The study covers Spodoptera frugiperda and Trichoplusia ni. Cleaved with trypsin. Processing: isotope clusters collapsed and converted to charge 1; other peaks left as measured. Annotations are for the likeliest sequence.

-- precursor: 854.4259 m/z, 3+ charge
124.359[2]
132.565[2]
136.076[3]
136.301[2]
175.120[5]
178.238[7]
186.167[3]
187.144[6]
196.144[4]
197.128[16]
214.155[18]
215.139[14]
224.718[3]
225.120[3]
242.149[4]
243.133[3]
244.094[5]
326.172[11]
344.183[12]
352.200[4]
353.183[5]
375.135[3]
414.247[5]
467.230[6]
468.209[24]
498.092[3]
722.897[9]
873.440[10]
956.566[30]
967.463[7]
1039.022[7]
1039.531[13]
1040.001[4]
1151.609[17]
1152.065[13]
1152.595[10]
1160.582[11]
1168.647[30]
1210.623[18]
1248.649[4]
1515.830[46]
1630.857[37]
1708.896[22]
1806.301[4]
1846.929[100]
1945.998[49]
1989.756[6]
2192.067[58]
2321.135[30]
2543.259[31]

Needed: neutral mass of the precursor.
Neutral mass = 3 × (m/z − 1.00728) = 2560.256 Da.

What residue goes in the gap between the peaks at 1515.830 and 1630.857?
The spacing of 115.027 matches aspartate (D), whose residue mass is 115.027.

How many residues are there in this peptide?
Residues: 23.

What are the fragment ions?
mz,ion
136.076,imm(Y)
175.120,y1
214.155,a2
225.120,b2-NH3
242.149,b2
244.094,internal QD
326.172,internal LPD
352.200,b3-H2O
353.183,b3-NH3
375.135,internal QDM
414.247,y4
467.230,b4-H2O
468.209,b4-NH3
722.897,y13++
873.440,y16++
956.566,y9
1039.022,y19++
1039.531,y19++ 13C
1151.609,y11-NH3
1152.065,y21-NH3++
1168.647,y11
1515.830,y14
1630.857,y15
1846.929,y17
1945.998,y18
2192.067,y20

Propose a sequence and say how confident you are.
QLQDMVTDDAYLPDISVSRPAAR
Probability: 99%
Could also be: none found

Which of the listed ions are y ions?
y1, y4, y9, y11, y13, y14, y15, y16, y17, y18, y19 and y20.

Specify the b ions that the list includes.
b2.